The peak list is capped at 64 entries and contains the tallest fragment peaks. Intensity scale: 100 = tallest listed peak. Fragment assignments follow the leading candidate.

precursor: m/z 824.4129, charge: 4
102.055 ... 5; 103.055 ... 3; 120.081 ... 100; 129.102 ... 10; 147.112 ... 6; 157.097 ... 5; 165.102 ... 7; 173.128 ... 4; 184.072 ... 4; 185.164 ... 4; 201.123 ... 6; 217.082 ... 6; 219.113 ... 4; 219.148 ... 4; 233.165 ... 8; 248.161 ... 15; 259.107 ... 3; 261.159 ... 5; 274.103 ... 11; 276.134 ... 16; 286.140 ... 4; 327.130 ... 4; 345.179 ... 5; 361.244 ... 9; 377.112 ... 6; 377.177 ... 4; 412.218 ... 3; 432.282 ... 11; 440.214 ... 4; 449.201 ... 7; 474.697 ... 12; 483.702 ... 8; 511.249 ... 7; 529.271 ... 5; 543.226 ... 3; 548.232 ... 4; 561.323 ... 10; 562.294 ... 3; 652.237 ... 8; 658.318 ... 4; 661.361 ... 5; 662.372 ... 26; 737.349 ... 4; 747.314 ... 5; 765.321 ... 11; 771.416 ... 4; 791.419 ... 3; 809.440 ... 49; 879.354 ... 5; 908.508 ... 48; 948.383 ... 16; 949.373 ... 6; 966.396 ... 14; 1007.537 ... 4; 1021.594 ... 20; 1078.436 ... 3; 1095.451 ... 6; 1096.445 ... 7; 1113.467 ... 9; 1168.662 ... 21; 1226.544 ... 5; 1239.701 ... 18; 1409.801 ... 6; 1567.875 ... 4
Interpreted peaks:
* 147.11 = y1 +K
* 248.16 = y2 +T
* 361.24 = y3 +I
* 432.28 = y4 +A
* 561.32 = y5 +E
* 662.37 = y6 +T
* 809.44 = y7 +F
* 908.51 = y8 +V
* 1021.59 = y9 +I
* 1168.66 = y10 +F
* 1239.70 = y11 +A
* 1409.80 = y13 +GL
* 1567.88 = y15 +GT
* 276.13 = b2 +FQ
* 377.18 = b3 +T
* 652.24 = b5 +C[+57.0215]D
* 765.32 = b6 +I
* 966.40 = b8 +NS
* 1113.47 = b9 +F
* 1226.54 = b10 +L
* 129.10 = y1-H2O
* 259.11 = b2-NH3
* 747.31 = b6-H2O
* 948.38 = b8-H2O
* 949.37 = b8-NH3
* 1095.45 = b9-H2O
* 1096.45 = b9-NH3
* 157.10 = GV internal
* 173.13 = LS-CO internal
* 201.12 = LS internal
* 217.08 = SE internal
* 219.11 = AF internal
* 233.17 = FL-CO internal
* 261.16 = FL internal
* 274.10 = SEG internal
* 286.14 = EGV internal
* 377.11 = TC[+57.0215]D internal
* 449.20 = FTEA internal
* 102.06 = Imm-E
* 120.08 = Imm-F
Suggested sequence: FQTC[+57.0215]DINSFLSEGVEGTGLAFIVFTEAITK
Assignment confidence: very strong, 99%
PTMs: carbamidomethylation on C4
Formula: C149H228N34O48S
Monoisotopic mass: 3293.6166 Da
Precursor error: +1.8 ppm
Bonds covered: 20 of 29
From protein: Sodium-dependent neutral amino acid transporter B(0)AT1 (Slc6a19, Q9D687)
Residues: 380-409
Observed mass: 3293.622 Da
Residues the ladder does not order: F1-Q2, C4-D5, N7-S8, S11-E15, G16-T17, G18-L19

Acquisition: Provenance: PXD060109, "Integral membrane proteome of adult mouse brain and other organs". Source species: Mus musculus. Conditions of this sample: genotype: wild type; material: kidney; extract: integral membrane fraction (carbonate-extracted); time: adult. Proteins were cut into peptides with trypsin.